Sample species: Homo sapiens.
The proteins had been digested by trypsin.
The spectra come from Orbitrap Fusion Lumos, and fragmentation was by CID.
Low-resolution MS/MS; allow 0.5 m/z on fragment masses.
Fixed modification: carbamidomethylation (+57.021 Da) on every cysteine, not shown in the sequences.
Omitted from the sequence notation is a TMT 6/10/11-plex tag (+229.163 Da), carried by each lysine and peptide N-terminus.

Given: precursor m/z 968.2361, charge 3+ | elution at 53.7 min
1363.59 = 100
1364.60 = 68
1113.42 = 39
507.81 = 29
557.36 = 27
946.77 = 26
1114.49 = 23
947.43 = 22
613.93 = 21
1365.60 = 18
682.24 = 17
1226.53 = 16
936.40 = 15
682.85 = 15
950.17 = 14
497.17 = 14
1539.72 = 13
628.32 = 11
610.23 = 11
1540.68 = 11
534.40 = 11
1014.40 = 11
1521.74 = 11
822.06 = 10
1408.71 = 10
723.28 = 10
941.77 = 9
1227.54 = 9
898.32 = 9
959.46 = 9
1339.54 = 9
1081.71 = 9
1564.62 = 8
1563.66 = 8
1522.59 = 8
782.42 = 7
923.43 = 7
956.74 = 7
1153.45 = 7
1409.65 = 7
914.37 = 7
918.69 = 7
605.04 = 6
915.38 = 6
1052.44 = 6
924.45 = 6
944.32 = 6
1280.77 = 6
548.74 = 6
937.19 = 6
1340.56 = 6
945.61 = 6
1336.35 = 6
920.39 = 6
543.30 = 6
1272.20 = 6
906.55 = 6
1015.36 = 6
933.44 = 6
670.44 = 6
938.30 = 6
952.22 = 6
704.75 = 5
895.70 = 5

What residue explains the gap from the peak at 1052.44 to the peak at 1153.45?
The gap is 101.01, which matches threonine (T), residue mass 101.05.

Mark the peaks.
497.17 (y4); 723.28 (y6 +IL); 923.43 (y8 +TV); 1052.44 (y9 +E); 1153.45 (y10 +T); 1363.59 (y12 +PL); 682.24 (y12++); 1563.66 (y14 +SI); 782.42 (y14++); 1280.77 (y24++); 628.32 (b3 +LWV); 1014.40 (b8); 507.81 (b8++); 1113.42 (b9 +V); 557.36 (b9++); 1226.53 (b10 +I); 613.93 (b10++); 1339.54 (b11 +I); 1539.72 (b13 +SI); 1336.35 (b23++); 704.75 (b12-H2O++); 1521.74 (b13-H2O); 1081.71 (b19-H2O++); 610.23 (y5 or b3-H2O); 936.40 (y17-NH3++ or y17-H2O++); 1015.36 (b8 13C); 1114.49 (b9 13C); 1227.54 (b10 13C); 1340.56 (b11 13C); 1522.59 (b13-H2O 13C); 1540.68 (b13 13C); 1564.62 (y14 13C)

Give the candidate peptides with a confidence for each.
LWVGTGNGVIISIPLTETVILHQGR
How sure: 0.99

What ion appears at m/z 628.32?
At m/z 628.32: b3, corresponding to the first 3 residues (LWV), charge 1+.

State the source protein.
Isoform 6 of C-Jun-amino-terminal kinase-interacting protein 4 (SPAG9, O60271-9), residues 1001 to 1025.

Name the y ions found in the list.
y4, y6, y8, y9, y10, y12, y14 and y24.

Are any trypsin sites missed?
None present.